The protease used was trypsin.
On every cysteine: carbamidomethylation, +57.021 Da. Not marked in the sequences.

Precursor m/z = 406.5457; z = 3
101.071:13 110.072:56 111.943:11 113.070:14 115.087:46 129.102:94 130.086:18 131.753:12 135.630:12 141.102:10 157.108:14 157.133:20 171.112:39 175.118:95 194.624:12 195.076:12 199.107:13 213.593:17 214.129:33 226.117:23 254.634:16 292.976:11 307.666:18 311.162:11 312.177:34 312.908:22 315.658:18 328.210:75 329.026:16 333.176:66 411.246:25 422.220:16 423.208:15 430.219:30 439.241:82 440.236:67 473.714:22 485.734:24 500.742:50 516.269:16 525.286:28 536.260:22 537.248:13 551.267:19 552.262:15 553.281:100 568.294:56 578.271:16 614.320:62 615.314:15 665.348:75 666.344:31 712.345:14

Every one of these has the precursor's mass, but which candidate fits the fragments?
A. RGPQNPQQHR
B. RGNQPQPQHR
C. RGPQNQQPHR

It's A: RGPQNPQQHR.

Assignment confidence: 99%
Marked peaks: y1 = 175.12; y2 = 312.18; y3 = 440.24; y4 = 568.29; y5 = 665.35; y5²⁺ = 333.18; b2 = 214.13; b4 = 439.24; b5 = 553.28; y1-H2O = 157.11; y3-NH3 = 423.21; y4-NH3 = 551.27; b5-NH3 = 536.26; a4 = 411.25; a5 = 525.29; internal-PQ = 226.12; immonium Q = 101.07; immonium H = 110.07